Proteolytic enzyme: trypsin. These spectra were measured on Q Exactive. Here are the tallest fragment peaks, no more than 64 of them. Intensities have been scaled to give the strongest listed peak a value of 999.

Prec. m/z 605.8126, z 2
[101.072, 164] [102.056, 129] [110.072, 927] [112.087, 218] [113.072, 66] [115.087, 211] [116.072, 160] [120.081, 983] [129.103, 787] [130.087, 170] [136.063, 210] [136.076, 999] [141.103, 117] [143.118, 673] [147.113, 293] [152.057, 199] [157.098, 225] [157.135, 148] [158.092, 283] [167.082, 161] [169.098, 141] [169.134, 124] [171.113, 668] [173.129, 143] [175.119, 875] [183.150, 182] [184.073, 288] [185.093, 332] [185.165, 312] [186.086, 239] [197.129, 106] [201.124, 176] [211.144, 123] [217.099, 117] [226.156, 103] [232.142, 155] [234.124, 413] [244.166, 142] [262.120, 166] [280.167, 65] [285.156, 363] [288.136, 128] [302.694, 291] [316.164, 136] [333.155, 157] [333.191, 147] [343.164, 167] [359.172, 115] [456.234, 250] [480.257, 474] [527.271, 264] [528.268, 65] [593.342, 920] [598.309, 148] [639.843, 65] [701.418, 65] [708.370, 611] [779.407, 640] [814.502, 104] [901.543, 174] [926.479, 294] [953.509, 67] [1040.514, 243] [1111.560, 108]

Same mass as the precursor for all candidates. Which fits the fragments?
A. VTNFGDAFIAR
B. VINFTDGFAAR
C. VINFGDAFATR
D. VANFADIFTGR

Candidate D, VANFADIFTGR. Matched b and y ions: 3 for A, 2 for B, 2 for C and 12 for D.

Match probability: 0.99
Ion assignments: 112.087 is imm. R-17; 120.081 is imm. F; 143.118 is a2; 158.092 is y1-17; 171.113 is b2; 175.119 is y1; 186.086 is int AN; 232.142 is y2; 234.124 is int NF-28; 262.120 is int NF; 285.156 is b3; 316.164 is y3-17; 333.155 is int ANF; 333.191 is y3; 480.257 is y4; 593.342 is y5; 708.370 is y6; 779.407 is y7; 926.479 is y8; 1040.514 is y9; 1111.560 is y10